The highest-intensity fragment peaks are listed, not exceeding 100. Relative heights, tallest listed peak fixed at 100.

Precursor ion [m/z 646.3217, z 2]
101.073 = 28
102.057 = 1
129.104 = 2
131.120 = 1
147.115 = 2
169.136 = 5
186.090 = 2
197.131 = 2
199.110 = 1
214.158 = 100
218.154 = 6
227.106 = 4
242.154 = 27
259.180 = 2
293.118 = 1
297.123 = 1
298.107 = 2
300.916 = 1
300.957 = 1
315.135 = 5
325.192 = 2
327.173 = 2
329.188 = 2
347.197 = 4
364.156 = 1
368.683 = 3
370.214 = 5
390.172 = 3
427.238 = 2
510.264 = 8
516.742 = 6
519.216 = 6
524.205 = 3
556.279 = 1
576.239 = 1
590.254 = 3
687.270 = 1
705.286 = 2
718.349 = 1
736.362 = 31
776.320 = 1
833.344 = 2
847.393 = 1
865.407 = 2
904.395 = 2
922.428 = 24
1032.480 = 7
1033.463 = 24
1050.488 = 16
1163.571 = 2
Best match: [+57.0215]-ALQGEPEYEAK (probable)
Modifications: carbamidomethylation on the N-terminus
Backbone bonds with an ion: 9 of 10
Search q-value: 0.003
Neutral mass: 1290.629 Da
Order not fixed by the main ion series: P6-E7
Labelled peaks: a_1 = 101.073, immonium E = 102.057, y_1-18 = 129.104, y_1 = 147.115, QG internal = 186.090, EP-28 internal = 199.110, a_2 = 214.158, y_2 = 218.154, EP internal = 227.106, b_2 = 242.154, EY internal = 293.118, QGE-18 internal = 297.123, QGE internal = 315.135, y_3-18 = 329.188, y_3 = 347.197, YEA internal = 364.156, y_6^2+ = 368.683, b_3 = 370.214, PEY internal = 390.172, b_4 = 427.238, y_4 = 510.264, y_9-18^2+ = 516.742, EPEY internal = 519.216, b_5 = 556.279, PEYEA internal = 590.254, y_6-18 = 718.349, y_6 = 736.362, y_7-18 = 847.393, y_7 = 865.407, y_8 = 922.428, y_9-18 = 1032.480, y_9-17 = 1033.463, y_9 = 1050.488, y_10 = 1163.571

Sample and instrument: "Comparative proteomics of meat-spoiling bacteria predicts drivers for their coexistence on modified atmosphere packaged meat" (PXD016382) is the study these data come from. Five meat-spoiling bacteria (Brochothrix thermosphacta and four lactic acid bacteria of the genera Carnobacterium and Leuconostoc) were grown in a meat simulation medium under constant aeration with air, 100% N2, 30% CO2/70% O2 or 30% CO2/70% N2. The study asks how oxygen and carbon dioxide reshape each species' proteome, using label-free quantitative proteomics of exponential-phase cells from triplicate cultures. Cleaved with trypsin. Peptides were fragmented with HCD and the spectra were recorded on Q Exactive HF-X.